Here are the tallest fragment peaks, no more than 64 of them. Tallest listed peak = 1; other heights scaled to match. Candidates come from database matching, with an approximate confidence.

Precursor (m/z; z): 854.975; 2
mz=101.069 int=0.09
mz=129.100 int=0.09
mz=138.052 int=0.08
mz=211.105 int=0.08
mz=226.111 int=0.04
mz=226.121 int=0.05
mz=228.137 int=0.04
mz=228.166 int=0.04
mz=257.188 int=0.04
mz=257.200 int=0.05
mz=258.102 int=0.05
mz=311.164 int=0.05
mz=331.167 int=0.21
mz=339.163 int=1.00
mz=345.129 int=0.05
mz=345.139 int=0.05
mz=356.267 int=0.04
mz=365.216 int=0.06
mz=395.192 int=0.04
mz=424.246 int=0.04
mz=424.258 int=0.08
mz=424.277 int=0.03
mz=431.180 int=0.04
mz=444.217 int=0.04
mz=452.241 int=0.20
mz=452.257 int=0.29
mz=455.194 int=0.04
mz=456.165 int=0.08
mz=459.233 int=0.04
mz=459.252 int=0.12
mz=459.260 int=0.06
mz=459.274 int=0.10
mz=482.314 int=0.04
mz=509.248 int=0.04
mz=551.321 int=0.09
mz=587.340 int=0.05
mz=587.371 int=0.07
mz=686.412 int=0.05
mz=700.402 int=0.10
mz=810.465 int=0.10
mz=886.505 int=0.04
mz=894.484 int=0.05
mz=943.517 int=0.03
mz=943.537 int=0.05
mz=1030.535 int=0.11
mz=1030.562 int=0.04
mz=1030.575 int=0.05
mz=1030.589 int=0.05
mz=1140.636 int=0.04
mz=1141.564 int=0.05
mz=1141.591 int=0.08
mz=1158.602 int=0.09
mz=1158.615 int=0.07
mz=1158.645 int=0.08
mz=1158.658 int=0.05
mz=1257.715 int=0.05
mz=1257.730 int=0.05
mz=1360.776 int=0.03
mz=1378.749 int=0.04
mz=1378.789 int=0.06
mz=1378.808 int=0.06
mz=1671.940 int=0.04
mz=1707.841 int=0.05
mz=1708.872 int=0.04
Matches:
#1 (pyro)-QVQLVQSGAEVKKPGAS [high]
Intensity explained: 53%; Observed mass: 1707.935 Da; Stretches of unproven order: Q1-V2, P14-S17
Annotated peaks: [(331.17, "y4"), (459.26, "y5"), (587.34, "y6"), (686.41, "y7"), (886.51, "y9"), (943.52, "y10"), (1030.56, "y11"), (1158.62, "y12"), (1257.72, "y13"), (211.11, "b2"), (339.16, "b3"), (452.26, "b4"), (551.32, "b5"), (894.48, "b9"), (1378.75, "b13"), (1140.64, "y12-H2O"), (1141.59, "y12-NH3"), (1360.78, "b13-H2O"), (311.16, "a3"), (424.26, "a4"), (226.12, "internal PGA"), (228.14, "internal VQ"), (257.20, "internal KK"), (345.14, "internal SGAE"), (356.27, "internal VKK"), (101.07, "imm Q")]

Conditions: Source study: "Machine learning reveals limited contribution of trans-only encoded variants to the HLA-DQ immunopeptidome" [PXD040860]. Sampled organism(s): Homo sapiens. Digestion protocol: none (no protease). Mass spectrometer: TripleTOF 5600.